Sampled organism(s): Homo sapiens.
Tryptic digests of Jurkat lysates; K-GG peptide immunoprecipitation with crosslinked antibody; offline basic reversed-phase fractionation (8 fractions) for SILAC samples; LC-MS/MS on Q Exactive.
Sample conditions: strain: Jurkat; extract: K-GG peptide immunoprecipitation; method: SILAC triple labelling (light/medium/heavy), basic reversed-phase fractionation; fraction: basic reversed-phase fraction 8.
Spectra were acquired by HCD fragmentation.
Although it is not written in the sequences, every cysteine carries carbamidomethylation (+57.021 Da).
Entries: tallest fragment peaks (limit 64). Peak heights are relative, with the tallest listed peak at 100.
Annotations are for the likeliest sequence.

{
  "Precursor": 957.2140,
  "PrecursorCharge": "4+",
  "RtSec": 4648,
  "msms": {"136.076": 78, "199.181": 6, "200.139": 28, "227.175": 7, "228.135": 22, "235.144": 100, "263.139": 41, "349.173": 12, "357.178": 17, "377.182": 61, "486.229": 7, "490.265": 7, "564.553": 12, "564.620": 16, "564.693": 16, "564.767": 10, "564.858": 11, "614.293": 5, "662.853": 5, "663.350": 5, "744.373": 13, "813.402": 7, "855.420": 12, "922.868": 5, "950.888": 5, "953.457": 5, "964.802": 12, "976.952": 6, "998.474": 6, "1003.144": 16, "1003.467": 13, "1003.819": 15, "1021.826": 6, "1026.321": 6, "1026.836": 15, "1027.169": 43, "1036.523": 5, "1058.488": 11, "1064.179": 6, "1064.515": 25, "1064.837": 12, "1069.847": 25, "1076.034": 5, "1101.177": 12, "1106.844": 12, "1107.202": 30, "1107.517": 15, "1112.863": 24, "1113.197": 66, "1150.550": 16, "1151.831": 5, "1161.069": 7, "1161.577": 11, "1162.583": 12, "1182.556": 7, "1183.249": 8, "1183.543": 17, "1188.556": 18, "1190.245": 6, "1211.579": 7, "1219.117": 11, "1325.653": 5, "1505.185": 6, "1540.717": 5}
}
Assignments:
- 855.420: y7
- 662.853: y11++
- 1161.069: y19++
- 1325.653: y22++
- 964.802: y24+++
- 1003.144: y25+++
- 1026.836: y26+++
- 1069.847: y27+++
- 1112.863: y28+++
- 1150.550: y29+++
- 1188.556: y30+++
- 263.139: b2
- 377.182: b3
- 490.265: b4
- 953.457: b24+++
- 235.144: a2
- 136.076: Imm-Y
- 663.350: y11++ M+1
- 1027.169: y26+++ M+1
- 1113.197: y28+++ M+1
- 1161.577: y19++ M+1
Sequence: YVNLEEADNQTLDSYRNEIAYLN[Deamidated]KLQQHSDKI 65%; alternatively YVNLEEADNQTLDSYRN[Deamidated]EIAYLNKLQQHSDKI 20%